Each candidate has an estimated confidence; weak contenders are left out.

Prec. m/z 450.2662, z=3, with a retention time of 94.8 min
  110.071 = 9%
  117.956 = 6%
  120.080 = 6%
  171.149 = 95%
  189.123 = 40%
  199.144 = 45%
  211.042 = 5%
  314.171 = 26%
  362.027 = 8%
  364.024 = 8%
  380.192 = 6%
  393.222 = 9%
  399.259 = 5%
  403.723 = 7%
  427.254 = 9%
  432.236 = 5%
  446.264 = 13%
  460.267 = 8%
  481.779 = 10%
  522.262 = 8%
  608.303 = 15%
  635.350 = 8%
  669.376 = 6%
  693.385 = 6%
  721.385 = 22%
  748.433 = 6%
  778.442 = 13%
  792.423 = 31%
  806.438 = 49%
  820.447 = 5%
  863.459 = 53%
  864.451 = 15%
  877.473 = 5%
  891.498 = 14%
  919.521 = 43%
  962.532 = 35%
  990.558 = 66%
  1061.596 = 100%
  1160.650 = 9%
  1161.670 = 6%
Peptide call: VVDLIEHIAAVVA
Match confidence: 99%
Mods: none | Molecular formula: C62H105N15O18 | Theoretical neutral mass: 1347.7762 Da | Error: +0.4 ppm | Intensity explained: 64% | Backbone bonds with an ion: 9 of 12 | Observed mass: 1347.777 Da
Peak assignments:
y2 189.12
b2 199.14
b3 314.17
b4 427.25
b6 669.38
b7 806.44
b7++ 403.72
b8 919.52
b8++ 460.27
b9 990.56
b10 1061.60
a2 171.15
a4 399.26
a7 778.44
IEH internal 380.19
HIAA internal 393.22
imm H 110.07

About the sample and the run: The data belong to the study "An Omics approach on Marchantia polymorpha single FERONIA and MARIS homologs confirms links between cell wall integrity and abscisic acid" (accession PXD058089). This sample is of Marchantia polymorpha origin. Thalli with rhizoids ground, urea/DTT extraction, chloroform-methanol precipitation, trypsin digest; pooled library SCX StageTip fractionation; EASY-nLC 1200 C18 nanoLC, Q Exactive Plus, data-dependent Top15 HCD. Sample details: run type: fraction series; material: thallus with rhizoids; pooled conditions: Tak-1, Tak-2, Mpfer-1, Mpmri-1; extract: strong cation exchange fractionation; fraction: SCX fraction 7. For digestion, trypsin was used. The mass spectrometer used was Q Exactive Plus, with HCD as the fragmentation method.